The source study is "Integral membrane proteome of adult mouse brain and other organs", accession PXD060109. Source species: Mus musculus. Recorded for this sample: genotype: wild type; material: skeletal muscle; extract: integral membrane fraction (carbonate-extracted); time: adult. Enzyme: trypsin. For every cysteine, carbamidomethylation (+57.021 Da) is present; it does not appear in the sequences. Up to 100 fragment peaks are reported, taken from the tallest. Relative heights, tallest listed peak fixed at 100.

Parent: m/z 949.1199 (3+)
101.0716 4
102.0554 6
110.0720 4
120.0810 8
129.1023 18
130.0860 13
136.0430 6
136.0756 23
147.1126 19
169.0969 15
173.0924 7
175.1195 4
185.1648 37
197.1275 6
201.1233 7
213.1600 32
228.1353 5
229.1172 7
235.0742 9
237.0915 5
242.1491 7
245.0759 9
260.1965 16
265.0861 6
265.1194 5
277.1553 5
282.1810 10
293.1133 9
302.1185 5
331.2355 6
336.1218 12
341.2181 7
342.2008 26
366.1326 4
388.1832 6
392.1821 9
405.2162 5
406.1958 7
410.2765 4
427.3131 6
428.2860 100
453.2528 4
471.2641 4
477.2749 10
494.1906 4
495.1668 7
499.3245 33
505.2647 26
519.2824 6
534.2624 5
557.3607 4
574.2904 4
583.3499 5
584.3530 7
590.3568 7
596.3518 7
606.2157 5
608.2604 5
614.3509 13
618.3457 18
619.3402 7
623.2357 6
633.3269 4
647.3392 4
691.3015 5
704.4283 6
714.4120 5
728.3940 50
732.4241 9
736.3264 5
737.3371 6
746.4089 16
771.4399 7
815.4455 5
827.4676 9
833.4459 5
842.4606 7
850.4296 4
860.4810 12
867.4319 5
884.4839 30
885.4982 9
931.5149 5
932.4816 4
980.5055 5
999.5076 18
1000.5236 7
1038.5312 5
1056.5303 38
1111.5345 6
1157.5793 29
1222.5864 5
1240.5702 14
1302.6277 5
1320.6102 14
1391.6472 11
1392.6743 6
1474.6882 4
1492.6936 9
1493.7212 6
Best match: unassigned